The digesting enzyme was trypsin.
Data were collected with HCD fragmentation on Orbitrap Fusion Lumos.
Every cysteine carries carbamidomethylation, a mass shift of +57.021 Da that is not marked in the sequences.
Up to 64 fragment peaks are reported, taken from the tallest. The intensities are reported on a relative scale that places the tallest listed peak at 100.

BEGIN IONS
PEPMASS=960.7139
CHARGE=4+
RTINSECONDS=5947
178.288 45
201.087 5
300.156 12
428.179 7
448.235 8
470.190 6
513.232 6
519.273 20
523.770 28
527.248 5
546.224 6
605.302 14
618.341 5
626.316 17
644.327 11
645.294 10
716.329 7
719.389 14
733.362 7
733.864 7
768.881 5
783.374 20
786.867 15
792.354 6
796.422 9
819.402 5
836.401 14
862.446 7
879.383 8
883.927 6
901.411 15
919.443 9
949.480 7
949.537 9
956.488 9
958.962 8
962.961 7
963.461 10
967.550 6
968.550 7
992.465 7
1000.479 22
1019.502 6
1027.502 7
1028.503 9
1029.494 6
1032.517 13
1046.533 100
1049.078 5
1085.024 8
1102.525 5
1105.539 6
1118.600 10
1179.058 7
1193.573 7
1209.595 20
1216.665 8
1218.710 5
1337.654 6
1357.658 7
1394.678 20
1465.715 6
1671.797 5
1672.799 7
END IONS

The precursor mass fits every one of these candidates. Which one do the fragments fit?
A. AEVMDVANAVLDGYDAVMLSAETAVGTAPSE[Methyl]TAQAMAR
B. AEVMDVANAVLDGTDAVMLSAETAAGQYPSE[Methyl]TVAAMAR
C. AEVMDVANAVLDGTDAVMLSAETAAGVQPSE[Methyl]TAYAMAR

AEVMDVANAVLDGTDAVMLSAETAAGQYPSE[Methyl]TVAAMAR, choice B.

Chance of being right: 0.90
Identified fragments: 201.087: b2 | 300.156: b3 | 448.235: y4 | 519.273: y5 | 523.770: y10++ | 546.224: b5 | 605.302: y11++ | 618.341: y6 | 645.294: b6 | 716.329: b7 | 719.389: y7 | 733.362: y14++ | 733.864: y14++ isotope | 768.881: y15++ | 819.402: y16++ | 862.446: y8 | 883.927: y17++ | 901.411: b9 | 919.443: y18++ | 949.480: y9 | 962.961: y19++ | 963.461: y19++ isotope | 1000.479: b10 | 1019.502: y20++ | 1046.533: y10 | 1085.024: y21++ | 1209.595: y11 | 1337.654: y12 | 1394.678: y13 | 1465.715: y14 | 1671.797: b17 | 1672.799: b17 isotope